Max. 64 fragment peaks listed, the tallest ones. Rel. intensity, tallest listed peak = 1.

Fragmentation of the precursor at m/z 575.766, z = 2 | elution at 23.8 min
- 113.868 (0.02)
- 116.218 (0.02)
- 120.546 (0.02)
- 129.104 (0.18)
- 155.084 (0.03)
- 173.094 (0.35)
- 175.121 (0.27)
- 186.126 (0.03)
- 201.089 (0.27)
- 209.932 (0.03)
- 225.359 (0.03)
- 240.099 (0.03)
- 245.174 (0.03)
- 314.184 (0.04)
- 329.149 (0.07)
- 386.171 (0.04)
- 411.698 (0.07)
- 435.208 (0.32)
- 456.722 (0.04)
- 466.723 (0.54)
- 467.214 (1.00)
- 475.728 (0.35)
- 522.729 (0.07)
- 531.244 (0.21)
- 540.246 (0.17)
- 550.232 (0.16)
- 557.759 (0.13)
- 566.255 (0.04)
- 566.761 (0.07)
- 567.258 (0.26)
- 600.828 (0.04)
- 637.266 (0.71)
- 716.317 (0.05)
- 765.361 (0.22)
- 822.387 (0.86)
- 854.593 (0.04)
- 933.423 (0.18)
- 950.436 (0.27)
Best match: AEQGKSDMER [99%]
Mods: none
Molecular formula: C44H75N15O19S
Monoisotopic mass: 1149.5084 Da
Taxon: Homo sapiens
Neutral mass: 1149.517 Da
Peak identities:
y1 +R	175.121
y3 +ME	435.208
y4 +D	550.232
y5 +S	637.266
y6 +K	765.361
y7 +G	822.387
y7++	411.698
y8 +Q	950.436
y8++	475.728
y9++ +E	540.246
b2 +AE	201.089
b3 +Q	329.149
b4 +G	386.171
b7 +KSD	716.317
y8-NH3	933.423
y8-H2O++	466.723
y8-NH3++	467.214
y9-H2O++	531.244
a2	173.094
precursor-H2O++	566.761
precursor-NH3++	567.258
internal GK	186.126
internal QGK	314.184

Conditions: The sample under study is from Homo sapiens. Ion dissociation was performed by HCD.